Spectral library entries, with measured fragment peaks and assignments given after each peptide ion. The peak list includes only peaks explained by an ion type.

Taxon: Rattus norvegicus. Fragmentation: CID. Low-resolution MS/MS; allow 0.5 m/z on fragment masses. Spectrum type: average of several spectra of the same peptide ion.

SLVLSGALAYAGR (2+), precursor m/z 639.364
232.2,15 (y2)
303.2,22 (y3)
413.1,7 (b4)
466.3,100 (y4)
467.4,16 (y4 isotope)
482.2,5 (b5-H2O)
500.3,12 (b5)
537.3,44 (y5)
538.4,11 (y5 isotope)
557.3,8 (b6)
610.3,14 (b7-H2O)
611.2,7 (b7-H2O isotope)
628.2,18 (b7)
630.5,45 (p-H2O^2+)
650.5,22 (y6)
651.4,5 (y6 isotope)
721.5,7 (y7)
741.2,31 (b8)
778.4,25 (y8)
779.5,12 (y8 isotope)
794.4,22 (b9-H2O)
795.5,9 (b9-H2O isotope)
812.3,62 (b9)
813.3,25 (b9 isotope)
865.5,25 (y9)
866.4,12 (y9 isotope)
978.5,16 (y10)
979.5,12 (y10 isotope)
1103.5,7 (b12)
ID confidence: very strong